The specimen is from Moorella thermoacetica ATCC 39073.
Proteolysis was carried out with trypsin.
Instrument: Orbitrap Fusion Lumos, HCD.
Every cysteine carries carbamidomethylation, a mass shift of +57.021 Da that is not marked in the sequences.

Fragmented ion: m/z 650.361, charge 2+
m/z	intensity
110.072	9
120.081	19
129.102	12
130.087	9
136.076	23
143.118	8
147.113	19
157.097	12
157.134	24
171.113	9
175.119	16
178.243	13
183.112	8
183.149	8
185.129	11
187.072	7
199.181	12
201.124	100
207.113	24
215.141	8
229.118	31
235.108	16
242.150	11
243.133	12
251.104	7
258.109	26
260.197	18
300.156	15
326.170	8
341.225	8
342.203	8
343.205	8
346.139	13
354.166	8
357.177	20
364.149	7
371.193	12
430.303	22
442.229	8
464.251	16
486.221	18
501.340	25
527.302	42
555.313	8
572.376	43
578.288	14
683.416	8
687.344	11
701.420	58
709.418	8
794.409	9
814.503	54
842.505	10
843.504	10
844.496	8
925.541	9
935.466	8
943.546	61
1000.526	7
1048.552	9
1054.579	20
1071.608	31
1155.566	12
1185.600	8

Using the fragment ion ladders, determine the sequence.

At charge 2+, a precursor m/z of 650.361 gives a neutral mass of 1298.707 Da.

y ions read from the C-terminal end; the starting point is water plus a proton (19.018):
y1 147.113: +128.095 = K
y2 260.197: +113.084 = L/I
y4 430.303: +170.106 = tentatively A + V, or G + L/I, order unknown
y5 501.340: +71.037 = A
y6 572.376: +71.036 = A
y7 701.420: +129.044 = E
y8 814.503: +113.083 = L/I
y9 943.546: +129.043 = E
y10 1071.608: +128.062 = Q
Mass difference, last y ion to MH+: 228.11 = tentatively D + L/I, or E + V, or M + P, order unknown

b series, N-terminal end first, starting from the mass of a proton (1.007):
b2 229.118: +228.111 = tentatively D + L/I, or E + V, or M + P, order unknown
b3 357.177: +128.059 = Q
b4 486.221: +129.044 = E

Putting the steps together: [228.111]QELEAA[170.106]LK. This is not a full sequence. Read L as L or I.

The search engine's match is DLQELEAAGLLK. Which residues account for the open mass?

- DL: calculated 228.111, observed 228.111
- GL: calculated 170.106, observed 170.106
The peptide's calculated mass is 1298.708 Da.

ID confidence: 0.99
Marked peaks: 147.113 is y1; 260.197 is y2; 430.303 is y4; 501.340 is y5; 572.376 is y6; 701.420 is y7; 814.503 is y8; 943.546 is y9; 1071.608 is y10; 229.118 is b2; 357.177 is b3; 486.221 is b4; 129.102 is y1-H2O; 130.087 is y1-NH3; 925.541 is y9-H2O; 1054.579 is y10-NH3; 527.302 is y10-H2O^2; 201.124 is a2; 143.118 is int(GL-CO); 171.113 is int(GL); 215.141 is int(EL-CO); 242.150 is int(LQ); 243.133 is int(EL); 258.109 is int(QE); 371.193 is int(LQE)